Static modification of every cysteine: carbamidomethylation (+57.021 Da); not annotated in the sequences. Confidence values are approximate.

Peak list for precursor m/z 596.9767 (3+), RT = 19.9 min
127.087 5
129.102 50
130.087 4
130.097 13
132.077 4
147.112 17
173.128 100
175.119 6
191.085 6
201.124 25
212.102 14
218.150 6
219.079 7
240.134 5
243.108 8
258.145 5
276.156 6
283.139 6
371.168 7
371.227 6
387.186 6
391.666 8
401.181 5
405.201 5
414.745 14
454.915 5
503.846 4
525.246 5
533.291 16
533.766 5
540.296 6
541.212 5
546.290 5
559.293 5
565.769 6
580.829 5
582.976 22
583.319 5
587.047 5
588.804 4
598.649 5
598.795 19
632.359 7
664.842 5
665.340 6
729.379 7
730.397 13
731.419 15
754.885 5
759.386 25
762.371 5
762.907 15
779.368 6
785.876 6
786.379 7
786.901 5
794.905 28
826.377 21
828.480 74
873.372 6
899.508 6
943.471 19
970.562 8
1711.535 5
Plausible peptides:
1. TVNQQTM(ox)AAPVVKEEK	99%
Elemental formula: C75H129N21O27S; Mass error: -0.3 ppm; Share of listed intensity explained: 62%; Cleavages seen: 11 of 15; Species: Homo sapiens; Precursor neutral mass: 1787.908 Da
Fragment matches:
y1: 147.112
y2: 276.156
y3: 405.201
y4: 533.291
y5: 632.359
y6: 731.419
y7: 828.480
y7++: 414.745
y8: 899.508
y9: 970.562
y10++: 559.293
y14++: 794.905
b2: 201.124
y1-H2O: 129.102
y1-NH3: 130.087
y2-H2O: 258.145
y3-H2O: 387.186
y12-H2O++: 664.842
y12-NH3++: 665.340
y13-NH3++: 729.379
y14-CH4SO++: 762.907
y14-NH3++: 786.379
b8-NH3: 873.372
a2: 173.128
int(M(ox)A-CO): 191.085
int(M(ox)A): 219.079
int(AAP): 240.134
int(NQ): 243.108
int(NQQ): 371.168

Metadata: Organism: Homo sapiens. The sample: method: label-free. Digest: trypsin. These are HCD spectra.